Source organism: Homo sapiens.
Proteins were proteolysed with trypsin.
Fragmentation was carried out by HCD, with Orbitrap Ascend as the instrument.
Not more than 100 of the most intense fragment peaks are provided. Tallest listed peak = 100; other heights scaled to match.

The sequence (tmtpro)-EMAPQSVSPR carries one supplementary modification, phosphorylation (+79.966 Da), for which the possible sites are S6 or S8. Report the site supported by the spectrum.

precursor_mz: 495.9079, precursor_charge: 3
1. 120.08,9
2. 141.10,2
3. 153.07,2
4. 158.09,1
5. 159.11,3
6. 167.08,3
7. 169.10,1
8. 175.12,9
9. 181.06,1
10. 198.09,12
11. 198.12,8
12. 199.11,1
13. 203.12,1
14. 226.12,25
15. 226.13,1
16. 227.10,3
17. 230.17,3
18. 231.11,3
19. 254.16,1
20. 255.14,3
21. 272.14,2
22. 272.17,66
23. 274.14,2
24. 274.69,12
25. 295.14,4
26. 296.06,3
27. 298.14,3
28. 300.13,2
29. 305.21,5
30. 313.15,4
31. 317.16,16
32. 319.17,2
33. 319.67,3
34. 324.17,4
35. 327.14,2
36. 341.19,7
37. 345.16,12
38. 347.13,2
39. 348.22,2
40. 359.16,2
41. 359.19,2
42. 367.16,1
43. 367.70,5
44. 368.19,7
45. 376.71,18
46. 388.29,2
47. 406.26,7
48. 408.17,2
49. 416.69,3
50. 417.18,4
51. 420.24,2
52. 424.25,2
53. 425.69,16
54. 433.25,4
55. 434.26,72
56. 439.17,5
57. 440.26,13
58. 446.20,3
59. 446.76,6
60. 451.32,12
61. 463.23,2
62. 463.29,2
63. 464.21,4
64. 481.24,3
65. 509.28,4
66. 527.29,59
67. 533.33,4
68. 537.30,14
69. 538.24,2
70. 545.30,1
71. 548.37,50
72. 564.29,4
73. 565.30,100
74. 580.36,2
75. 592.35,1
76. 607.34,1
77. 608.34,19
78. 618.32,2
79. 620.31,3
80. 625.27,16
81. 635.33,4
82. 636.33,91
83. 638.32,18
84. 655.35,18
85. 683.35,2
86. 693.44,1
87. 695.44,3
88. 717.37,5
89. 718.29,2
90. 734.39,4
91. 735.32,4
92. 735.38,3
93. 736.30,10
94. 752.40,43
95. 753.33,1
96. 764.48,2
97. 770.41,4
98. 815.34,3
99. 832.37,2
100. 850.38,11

Take y3 at 439.17 and y4 at 538.24: this evidence fits S8 and not S6. The modification is placed on S8, which gives (tmtpro)-EMAPQSVS(ph)PR.

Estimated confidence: high, 99%
Fragment annotation:
175.12 → y1
272.17 → y2
439.17 → y3
538.24 → y4
625.27 → y5
753.33 → y6
850.38 → y7
425.69 → y7²⁺
434.26 → b1
565.30 → b2
636.33 → b3
158.09 → y1-NH3
254.16 → y2-H2O
255.14 → y2-NH3
341.19 → y3-H3PO4
440.26 → y4-H3PO4
527.29 → y5-H3PO4
655.35 → y6-H3PO4
735.32 → y6-H2O
736.30 → y6-NH3
752.40 → y7-H3PO4
832.37 → y7-H2O
376.71 → y7-H3PO4²⁺
416.69 → y7-H2O²⁺
417.18 → y7-NH3²⁺
618.32 → b3-H2O
406.26 → a1
537.30 → a2
608.34 → a3
141.10 → internal AP-CO
169.10 → internal AP
198.12 → internal PQ-CO
226.12 → internal PQ
295.14 → internal PQS-H2O
313.15 → internal PQS
305.21 → tag ion